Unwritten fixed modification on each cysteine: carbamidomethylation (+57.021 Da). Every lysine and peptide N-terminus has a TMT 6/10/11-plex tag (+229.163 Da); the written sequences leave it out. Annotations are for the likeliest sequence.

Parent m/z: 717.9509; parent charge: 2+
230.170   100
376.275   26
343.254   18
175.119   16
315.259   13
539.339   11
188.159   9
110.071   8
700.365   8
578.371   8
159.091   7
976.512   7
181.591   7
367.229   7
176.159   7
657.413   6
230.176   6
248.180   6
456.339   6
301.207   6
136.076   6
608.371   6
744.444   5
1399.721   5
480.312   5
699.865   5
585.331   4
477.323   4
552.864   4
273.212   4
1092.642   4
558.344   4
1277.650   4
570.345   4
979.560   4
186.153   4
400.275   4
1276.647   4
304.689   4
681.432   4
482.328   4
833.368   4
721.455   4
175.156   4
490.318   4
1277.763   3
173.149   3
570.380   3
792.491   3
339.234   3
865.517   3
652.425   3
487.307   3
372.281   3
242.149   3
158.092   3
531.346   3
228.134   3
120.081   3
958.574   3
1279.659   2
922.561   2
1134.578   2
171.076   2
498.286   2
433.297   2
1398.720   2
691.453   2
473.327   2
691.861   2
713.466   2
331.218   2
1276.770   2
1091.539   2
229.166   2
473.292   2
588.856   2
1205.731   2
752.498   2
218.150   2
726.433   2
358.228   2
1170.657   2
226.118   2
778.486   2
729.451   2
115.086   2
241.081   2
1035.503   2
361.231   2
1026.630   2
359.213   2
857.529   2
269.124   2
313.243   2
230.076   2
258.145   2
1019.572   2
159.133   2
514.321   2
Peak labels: [(376.275, "y1"), (477.323, "y2"), (578.371, "y3"), (691.453, "y4"), (778.486, "y5"), (865.517, "y6"), (979.560, "y7"), (1092.642, "y8"), (343.254, "b1"), (456.339, "b2"), (570.380, "b3"), (657.413, "b4"), (744.444, "b5"), (857.529, "b6"), (958.574, "b7"), (726.433, "b5-H2O"), (315.259, "a1"), (230.170, "cleaved tag")]
Candidates:
1. IINSSITTK (firm, 99%)
Modifications: only the fixed ones; Elemental formula: C58[13C]8H117N13[15N]2O19; Error: +0.9 ppm; Share of listed intensity explained: 41%; Precursor neutral mass: 1433.887 Da; Cleavage: one end was not made by the enzyme

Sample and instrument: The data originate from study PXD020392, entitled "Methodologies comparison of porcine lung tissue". Species sampled: Sus scrofa domesticus. Sample conditions: material: lung tissue; tmt mix: control and hydrogen sulfide inhalation lung samples; fraction: fraction 4. For digestion, trypsin was used. MS2 spectra: HCD, acquired on Orbitrap Fusion Lumos.